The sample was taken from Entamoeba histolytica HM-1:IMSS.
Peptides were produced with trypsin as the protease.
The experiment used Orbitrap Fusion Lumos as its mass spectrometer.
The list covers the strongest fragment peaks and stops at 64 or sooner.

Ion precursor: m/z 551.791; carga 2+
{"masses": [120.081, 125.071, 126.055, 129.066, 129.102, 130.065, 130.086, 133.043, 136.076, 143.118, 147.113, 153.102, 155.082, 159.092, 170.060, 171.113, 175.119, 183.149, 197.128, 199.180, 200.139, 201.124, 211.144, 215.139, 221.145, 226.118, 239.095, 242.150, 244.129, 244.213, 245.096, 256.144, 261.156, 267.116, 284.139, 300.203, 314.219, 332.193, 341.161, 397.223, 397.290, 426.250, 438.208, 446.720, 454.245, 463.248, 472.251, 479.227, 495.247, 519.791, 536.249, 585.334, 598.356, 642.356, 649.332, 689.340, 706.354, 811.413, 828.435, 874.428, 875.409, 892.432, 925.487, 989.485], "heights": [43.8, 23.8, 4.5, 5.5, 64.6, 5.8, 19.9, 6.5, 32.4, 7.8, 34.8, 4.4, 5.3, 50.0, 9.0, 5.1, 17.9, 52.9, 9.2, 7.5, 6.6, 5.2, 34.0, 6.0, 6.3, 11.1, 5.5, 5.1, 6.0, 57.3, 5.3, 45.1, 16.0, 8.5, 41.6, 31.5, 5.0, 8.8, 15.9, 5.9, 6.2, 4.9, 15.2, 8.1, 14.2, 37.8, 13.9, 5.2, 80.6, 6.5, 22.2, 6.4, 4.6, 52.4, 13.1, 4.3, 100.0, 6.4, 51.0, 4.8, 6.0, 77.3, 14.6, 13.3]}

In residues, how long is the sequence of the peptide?
The peptide is 10 residues long.

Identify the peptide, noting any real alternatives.
LPWGLGM[Oxidation]ANK
Assignment confidence: 99%

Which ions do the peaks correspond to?
147.113: y1, 261.156: y2, 332.193: y3, 479.227: y4, 536.249: y5, 649.332: y6, 706.354: y7, 892.432: y8, 446.720: y8^2, 989.485: y9, 495.247: y9^2, 211.144: b2, 397.223: b3, 454.245: b4, 129.102: y1-H2O, 130.086: y1-NH3, 244.129: y2-NH3, 472.251: y5-CH4SO, 585.334: y6-CH4SO, 642.356: y7-CH4SO, 828.435: y8-CH4SO, 875.409: y8-NH3, 438.208: y8-NH3^2, 925.487: y9-CH4SO, 463.248: y9-CH4SO^2, 183.149: a2, 426.250: a4, 519.791: parent-CH4SO^2, 143.118: internal GL-CO, 171.113: internal GL, 256.144: internal PW-CO, 284.139: internal PW, 341.161: internal PWG, 159.092: immonium W

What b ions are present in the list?
b2, b3 and b4.

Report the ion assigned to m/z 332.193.
m/z 332.193 is due to y3, that is, the last 3 residues (ANK), charge 1+.

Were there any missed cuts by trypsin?
Zero missed sites.

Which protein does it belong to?
NADP-dependent alcohol dehydrogenase, putative (EHI_107210, C4M162), residues 286 to 295.